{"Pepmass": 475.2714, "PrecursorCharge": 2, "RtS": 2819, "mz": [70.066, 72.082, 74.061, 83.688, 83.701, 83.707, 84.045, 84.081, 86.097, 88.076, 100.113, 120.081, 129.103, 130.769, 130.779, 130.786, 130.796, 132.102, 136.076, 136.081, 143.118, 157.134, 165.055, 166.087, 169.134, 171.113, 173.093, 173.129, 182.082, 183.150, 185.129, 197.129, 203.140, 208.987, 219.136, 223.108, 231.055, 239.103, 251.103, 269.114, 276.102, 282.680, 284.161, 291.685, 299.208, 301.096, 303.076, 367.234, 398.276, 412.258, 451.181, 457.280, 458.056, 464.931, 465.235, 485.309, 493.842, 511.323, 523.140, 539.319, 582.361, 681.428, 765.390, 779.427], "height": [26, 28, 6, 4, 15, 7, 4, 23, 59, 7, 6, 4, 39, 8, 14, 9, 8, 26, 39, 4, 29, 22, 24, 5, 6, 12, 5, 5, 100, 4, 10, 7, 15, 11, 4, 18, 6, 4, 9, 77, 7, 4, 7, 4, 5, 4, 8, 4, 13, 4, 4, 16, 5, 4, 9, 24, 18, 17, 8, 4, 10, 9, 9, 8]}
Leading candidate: AVKVSPVSY (high)
Elemental formula: C44H72N10O13 | Theoretical neutral mass: 948.5280 Da | Mass error: +0.2 ppm | Intensity explained: 49% | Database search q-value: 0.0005 | Protein match: Nuclear pore membrane glycoprotein 210 (NUP210, Q8TEM1) | Observed mass: 948.528 Da | Stretches of unproven order: A1-V2
Annotated peaks: 182.08: y1; 269.11: y2; 465.24: y4; 779.43: y7; 171.11: b2; 299.21: b3; 398.28: b4; 485.31: b5; 582.36: b6; 291.69: b6 2+; 681.43: b7; 251.10: y2-H2O; 282.68: b6-H2O 2+; 143.12: a2; 169.13: int PV-CO; 197.13: int PV; 284.16: int VSP; 412.26: int KVSP; 70.07: immonium P; 72.08: immonium V; 84.08: immonium K-NH3; 136.08: immonium Y

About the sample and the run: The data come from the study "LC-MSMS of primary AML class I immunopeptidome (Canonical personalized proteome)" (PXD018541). Species sampled: Homo sapiens. The sample: material: leukemic blasts; clinical group: acute myeloid leukemia; extract: MHC class I peptides. Data were acquired on peptides that had not been treated with a protease. These spectra were measured on Q Exactive HF.